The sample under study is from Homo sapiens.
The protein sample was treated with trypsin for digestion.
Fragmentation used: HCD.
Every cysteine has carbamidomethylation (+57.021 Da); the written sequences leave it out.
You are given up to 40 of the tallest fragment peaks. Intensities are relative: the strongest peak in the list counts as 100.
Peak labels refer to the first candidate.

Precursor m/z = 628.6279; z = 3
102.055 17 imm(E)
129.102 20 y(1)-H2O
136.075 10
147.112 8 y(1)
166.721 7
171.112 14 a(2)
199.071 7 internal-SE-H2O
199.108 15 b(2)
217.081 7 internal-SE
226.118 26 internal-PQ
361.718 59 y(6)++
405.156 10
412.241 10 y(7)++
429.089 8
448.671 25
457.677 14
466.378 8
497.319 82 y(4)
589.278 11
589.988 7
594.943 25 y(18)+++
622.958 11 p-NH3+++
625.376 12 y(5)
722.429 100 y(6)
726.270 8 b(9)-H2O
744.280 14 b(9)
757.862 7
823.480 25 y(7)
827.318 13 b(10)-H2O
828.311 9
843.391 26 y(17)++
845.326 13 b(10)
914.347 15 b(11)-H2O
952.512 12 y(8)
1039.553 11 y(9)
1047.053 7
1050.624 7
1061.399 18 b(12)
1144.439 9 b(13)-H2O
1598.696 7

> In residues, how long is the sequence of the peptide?
19 residues in total.

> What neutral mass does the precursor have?
First m/z − 1.00728, then × 3: 1882.862 Da.

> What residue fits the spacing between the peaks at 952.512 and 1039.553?
The spacing comes out at 87.041. That corresponds to serine (S), residue mass 87.032.

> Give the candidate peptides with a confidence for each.
TPGN[Deamidated]GDGGSTSETPQPPRK, near certain